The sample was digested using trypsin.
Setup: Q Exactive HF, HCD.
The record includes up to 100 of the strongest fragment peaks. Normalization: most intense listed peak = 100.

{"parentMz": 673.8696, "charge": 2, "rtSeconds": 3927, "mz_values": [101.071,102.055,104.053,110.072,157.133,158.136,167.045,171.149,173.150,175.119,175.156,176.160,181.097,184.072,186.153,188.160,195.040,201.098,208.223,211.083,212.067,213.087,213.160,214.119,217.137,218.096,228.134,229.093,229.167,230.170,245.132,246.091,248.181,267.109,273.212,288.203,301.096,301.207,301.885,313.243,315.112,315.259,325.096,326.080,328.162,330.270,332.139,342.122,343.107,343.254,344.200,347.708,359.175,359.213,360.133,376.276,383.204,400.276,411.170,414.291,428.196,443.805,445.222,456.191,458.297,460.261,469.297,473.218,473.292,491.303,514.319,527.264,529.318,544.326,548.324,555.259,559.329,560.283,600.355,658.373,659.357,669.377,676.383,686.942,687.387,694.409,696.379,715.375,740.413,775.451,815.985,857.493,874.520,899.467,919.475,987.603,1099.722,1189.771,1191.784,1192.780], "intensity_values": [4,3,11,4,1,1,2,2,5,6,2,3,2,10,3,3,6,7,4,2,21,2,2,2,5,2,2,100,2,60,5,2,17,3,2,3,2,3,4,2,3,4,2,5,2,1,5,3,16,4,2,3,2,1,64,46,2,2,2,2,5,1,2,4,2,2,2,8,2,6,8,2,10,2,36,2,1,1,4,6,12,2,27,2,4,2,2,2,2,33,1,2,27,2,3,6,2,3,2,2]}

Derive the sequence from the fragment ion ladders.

The neutral mass is 1345.725 Da for the 2+ precursor at m/z 673.8696.

Series: y; read from: C-terminus; start: water plus a proton (19.018):
y1 376.276: +357.258 = K(+229.16)
y2 491.303: +115.027 = D
y3 548.324: +57.021 = G
y4 676.383: +128.059 = Q
y5 775.451: +99.068 = V
y6 874.520: +99.069 = V
y7 987.603: +113.083 = L/I
MH+ exceeds the last y ion by 359.13, corresponding to residues not identified by this step

b ladder (N-terminus first), start = proton (1.007):
b2 229.093: +228.086 = a gap consistent with M + P, or N + N
b3 360.133: +131.040 = M
b4 473.218: +113.085 = L/I

These singly charged ions give only part of the sequence: <gap 228.086>MLVVQGDK(tmt). L stands for leucine or isoleucine, which have the same mass.

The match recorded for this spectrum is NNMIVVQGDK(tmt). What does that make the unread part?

228.086: NN, 228.086 by calculation
Peptide mass: 1345.723 Da (calculated).

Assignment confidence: almost certain, 99%
Fragment annotation:
m/z 101.071: imm. Q
m/z 104.053: imm. M
m/z 201.098: a2
m/z 211.083: b2-H2O
m/z 212.067: b2-NH3
m/z 213.160: int. IV
m/z 217.137: int. MI-CO
m/z 218.096: int. NM-CO
m/z 228.134: int. VQ
m/z 229.093: b2
m/z 230.170: whole tag
m/z 245.132: int. MI
m/z 246.091: int. NM
m/z 332.139: a3
m/z 342.122: b3-H2O
m/z 343.107: b3-NH3
m/z 344.200: int. MIV
m/z 359.175: int. NMI
m/z 360.133: b3
m/z 376.276: y1
m/z 445.222: a4
m/z 456.191: b4-NH3
m/z 473.218: b4
m/z 473.292: y2-H2O
m/z 491.303: y2
m/z 548.324: y3
m/z 555.259: b5-NH3
m/z 658.373: y4-H2O
m/z 659.357: y4-NH3
m/z 676.383: y4
m/z 775.451: y5
m/z 857.493: y6-NH3
m/z 874.520: y6
m/z 987.603: y7